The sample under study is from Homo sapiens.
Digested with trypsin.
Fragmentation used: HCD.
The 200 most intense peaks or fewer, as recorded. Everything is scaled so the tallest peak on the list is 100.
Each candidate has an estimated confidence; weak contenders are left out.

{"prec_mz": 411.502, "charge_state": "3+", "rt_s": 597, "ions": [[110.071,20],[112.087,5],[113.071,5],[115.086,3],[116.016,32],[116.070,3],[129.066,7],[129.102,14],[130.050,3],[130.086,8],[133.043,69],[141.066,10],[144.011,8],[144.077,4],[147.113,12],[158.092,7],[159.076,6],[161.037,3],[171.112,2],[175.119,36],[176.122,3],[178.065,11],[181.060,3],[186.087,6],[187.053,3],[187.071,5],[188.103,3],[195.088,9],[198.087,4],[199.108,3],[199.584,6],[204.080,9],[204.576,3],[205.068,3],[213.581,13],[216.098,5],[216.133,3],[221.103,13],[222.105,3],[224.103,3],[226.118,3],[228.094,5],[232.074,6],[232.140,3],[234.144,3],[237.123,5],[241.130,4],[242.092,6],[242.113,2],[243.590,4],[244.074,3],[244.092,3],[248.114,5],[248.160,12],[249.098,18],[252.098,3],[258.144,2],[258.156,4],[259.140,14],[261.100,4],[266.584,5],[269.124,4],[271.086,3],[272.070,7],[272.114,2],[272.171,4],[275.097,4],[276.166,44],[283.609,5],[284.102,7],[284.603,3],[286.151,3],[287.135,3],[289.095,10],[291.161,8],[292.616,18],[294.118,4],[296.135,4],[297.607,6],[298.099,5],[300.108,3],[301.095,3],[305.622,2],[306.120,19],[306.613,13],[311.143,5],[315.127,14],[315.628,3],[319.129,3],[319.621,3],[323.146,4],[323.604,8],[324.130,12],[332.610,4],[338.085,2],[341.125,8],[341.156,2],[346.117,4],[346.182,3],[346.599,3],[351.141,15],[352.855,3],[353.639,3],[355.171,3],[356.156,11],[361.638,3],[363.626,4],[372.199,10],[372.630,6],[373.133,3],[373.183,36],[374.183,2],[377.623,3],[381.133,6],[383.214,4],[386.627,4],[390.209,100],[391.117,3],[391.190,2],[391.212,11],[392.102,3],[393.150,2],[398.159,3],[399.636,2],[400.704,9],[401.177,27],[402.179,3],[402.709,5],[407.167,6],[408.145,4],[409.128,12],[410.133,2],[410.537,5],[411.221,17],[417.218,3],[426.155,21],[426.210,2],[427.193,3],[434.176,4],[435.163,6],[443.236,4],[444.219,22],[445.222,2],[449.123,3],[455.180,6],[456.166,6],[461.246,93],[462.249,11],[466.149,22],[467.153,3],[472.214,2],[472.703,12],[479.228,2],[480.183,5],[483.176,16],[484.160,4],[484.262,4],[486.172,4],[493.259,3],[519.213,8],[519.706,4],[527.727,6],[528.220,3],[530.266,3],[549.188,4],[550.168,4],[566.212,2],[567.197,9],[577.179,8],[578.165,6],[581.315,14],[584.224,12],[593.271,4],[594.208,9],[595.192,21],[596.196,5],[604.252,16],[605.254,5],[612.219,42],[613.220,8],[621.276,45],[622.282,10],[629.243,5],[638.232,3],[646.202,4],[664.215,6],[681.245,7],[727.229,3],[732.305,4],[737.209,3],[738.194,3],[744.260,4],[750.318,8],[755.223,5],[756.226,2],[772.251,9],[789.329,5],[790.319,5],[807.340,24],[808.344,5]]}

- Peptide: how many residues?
  The peptide is 10 residues long.

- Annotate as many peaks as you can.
  390.209 y3; 461.246 y4; 133.043 a1; 621.276 y5; 276.166 y2; 612.219 b5; 175.119 y1; 373.183 y3-17; 807.340 y7; 466.149 b4-17; 444.219 y4-17; 426.155 b3; 595.192 b5-17; 110.071 immonium H; 306.120 int(HGE-18); 483.176 b4; 604.252 y5-17; 259.140 y2-17; 213.581 b3(2+); 306.613 b5(2+); 472.703 y8(2+); 324.130 int(HGE); 409.128 b3-17; 584.224 a5; 391.212 y3 13C; 462.249 y4 13C; 622.282 y5 13C; 289.095 b2; 372.199 y3-18; 204.080 int(C(cam)A-28); 594.208 b5-18; 772.251 b6; 195.088 int(HG); 750.318 y6; 613.220 b5 13C; 272.070 b2-17; 158.092 y1-17; 455.180 a4; 527.727 y9-18(2+); 297.607 b5-18(2+); 232.074 int(C(cam)A); 242.092 b4(2+); 186.087 int(AN); 159.076 int(GE-28); 789.329 y7-18; 605.254 y5-17 13C; 755.223 b6-17; 298.099 b5-17(2+); 596.196 b5-17 13C; 112.087 immonium R-17; 187.071 int(GE); 216.098 int(NT); 311.143 y5(2+); 790.319 y7-17; 808.344 y7 13C; 443.236 y4-18; 323.146 int(QHG); 346.117 int(C(cam)AN); 732.305 y6-18; 386.627 b6(2+); 484.160 int(HGEC(cam)); 258.156 y2-18; 261.100 a2; 269.124 int(ANT-18); 408.145 b3-18; 198.087 int(NT-18); 271.086 b2-18; 528.220 y9-17(2+); 188.103 int(NT-28); 377.623 b6-18(2+); 204.576 b3-18(2+); 287.135 int(ANT); 467.153 b4-17 13C; 176.122 y1 13C; 398.159 a3; 205.068 b3-17(2+); 445.222 y4-17 13C; 410.133 b3-17 13C; 374.183 y3-17 13C; 756.226 b6-17 13C

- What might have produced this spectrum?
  {"C(cam)QHGEC(cam)ANTR": 0.99}